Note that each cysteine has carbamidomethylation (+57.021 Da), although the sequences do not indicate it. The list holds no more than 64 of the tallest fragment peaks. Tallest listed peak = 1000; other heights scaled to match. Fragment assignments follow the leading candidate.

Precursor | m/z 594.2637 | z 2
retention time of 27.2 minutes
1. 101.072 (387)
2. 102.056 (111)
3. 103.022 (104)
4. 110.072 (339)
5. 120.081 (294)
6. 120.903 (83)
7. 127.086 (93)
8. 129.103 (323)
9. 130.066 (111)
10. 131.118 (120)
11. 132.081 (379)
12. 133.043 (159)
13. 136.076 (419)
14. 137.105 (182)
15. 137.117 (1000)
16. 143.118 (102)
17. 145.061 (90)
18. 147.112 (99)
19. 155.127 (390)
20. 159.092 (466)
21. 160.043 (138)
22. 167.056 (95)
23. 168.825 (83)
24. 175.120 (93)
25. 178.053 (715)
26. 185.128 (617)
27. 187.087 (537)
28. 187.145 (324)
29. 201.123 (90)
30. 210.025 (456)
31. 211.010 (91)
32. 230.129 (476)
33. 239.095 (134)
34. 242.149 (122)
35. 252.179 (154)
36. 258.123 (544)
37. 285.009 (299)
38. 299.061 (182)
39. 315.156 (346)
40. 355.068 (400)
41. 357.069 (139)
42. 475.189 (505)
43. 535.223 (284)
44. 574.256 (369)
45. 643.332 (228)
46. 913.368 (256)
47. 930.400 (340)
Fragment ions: 101.07 Imm-Q | 133.04 Imm-C(cam) | 137.12 y(1)-H2O | 155.13 y(1) | 159.09 Imm-W | 230.13 a(2) | 258.12 b(2) | 315.16 y(2) | 475.19 y(3) | 574.26 y(4) | 913.37 y(7)-NH3 | 930.40 y(7)
Proposed peptides:
#1 AWNNQVCCK(+8) (0.99)
PTMs: a heavy SILAC label on K9
Molecular formula: C42[13C]6H74N14[15N]2O15S2
Theoretical neutral mass: 1186.5103 Da
Error: +2.1 ppm
Source protein: Host cell factor 1 (HCFC1, P51610)
Location: 346-354

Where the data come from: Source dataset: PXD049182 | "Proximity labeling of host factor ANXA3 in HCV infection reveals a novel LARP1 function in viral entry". The digest was prepared with trypsin. MS/MS on Q Exactive, fragmentation by HCD.